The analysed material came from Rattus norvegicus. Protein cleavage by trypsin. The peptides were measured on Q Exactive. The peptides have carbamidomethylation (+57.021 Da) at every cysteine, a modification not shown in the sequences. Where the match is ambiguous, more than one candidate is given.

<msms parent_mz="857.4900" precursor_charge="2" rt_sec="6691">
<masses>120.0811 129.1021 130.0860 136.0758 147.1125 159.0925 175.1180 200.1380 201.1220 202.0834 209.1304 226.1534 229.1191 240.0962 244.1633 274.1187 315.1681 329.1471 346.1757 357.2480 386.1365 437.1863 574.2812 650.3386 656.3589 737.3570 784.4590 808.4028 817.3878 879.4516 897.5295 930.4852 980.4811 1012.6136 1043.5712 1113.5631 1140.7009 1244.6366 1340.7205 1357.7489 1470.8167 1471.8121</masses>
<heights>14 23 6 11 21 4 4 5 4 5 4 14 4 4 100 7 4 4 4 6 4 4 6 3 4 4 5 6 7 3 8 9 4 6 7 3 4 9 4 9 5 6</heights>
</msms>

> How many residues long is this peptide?
It contains 16 residues.

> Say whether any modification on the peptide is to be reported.
Negative.

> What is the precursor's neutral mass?
The value is 1712.965 Da, the product of (m/z − 1.00728) and 2.

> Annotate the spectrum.
y1: 147.1125
y2: 244.1633
y3: 357.2480
y9: 1012.6136
y10: 1140.7009
b6: 574.2812
b9: 930.4852
b10: 1043.5712
b12: 1244.6366
b13: 1357.7489
b14: 1470.8167
y1-H2O: 129.1021
y1-NH3: 130.0860
y2-H2O: 226.1534
b4-H2O: 329.1471
b11-NH3: 1113.5631
b13-NH3: 1340.7205
internal LS: 201.1220
internal SN: 202.0834
internal DI: 229.1191
internal LSN: 315.1681
b14 isotope: 1471.8121

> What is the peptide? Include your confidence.
ASSTNLKDILSNLIPK (prob. 99%)